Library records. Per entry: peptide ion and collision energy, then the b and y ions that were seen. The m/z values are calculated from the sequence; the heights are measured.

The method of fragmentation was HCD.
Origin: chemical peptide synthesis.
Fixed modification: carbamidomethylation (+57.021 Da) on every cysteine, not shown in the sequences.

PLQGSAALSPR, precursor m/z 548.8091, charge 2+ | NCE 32
175.119 4 y1+
211.144 44 b2+
272.172 8 y2+
339.203 27 b3+
359.204 16 y3+
396.224 4 b4+
443.741 7 y9++
472.288 12 y4+
483.256 4 b5+
500.283 6 y10++
543.325 17 y5+
554.293 1 b6+
614.362 15 y6+
625.330 2 b7+
701.394 16 y7+
738.414 1 b8+
758.416 90 y8+
886.474 100 y9+
999.558 23 y10+

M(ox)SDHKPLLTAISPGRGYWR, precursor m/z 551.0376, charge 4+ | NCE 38
175.119 20 y1+
235.075 4 b2+
350.102 5 b3+
361.198 2 y2+
413.200 2 b7++
446.233 13 y7++
487.161 2 b4+
489.749 26 y8++
546.291 42 y9++
555.784 2 b10++
581.283 6 y4+
581.809 49 y10++
612.326 2 b11++
615.255 5 b5+
632.333 100 y11++
688.875 33 y12++
737.384 2 y5+
745.417 11 y13++
793.944 36 y14++
891.458 2 y7+
978.490 2 y8+
1091.574 2 y9+

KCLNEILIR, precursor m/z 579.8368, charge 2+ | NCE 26
175.119 19 y1+
288.203 6 y2+
289.133 18 b2+
379.697 1 b6++
401.287 11 y3+
402.217 8 b3+
436.239 1 b7++
492.781 1 b8++
514.371 16 y4+
515.789 21 y8++
643.414 12 y5+
645.302 5 b5+
757.457 32 y6+
870.541 58 y7+
984.555 7 b8+
1030.571 100 y8+